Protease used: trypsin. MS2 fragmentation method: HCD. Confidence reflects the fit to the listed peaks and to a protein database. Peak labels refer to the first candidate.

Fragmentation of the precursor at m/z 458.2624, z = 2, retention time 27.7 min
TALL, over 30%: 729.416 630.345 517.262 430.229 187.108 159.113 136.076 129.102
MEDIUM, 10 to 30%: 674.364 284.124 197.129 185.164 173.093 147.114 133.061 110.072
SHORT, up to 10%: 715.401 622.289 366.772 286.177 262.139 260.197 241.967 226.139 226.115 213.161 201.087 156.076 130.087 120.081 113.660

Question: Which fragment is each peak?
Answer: 173.093 b2; 286.177 b3; 430.229 b5; 517.262 b6; 630.345 b7

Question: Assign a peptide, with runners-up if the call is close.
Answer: TALGSSLPGL
Reliability: 0.95
Could also be: none in contention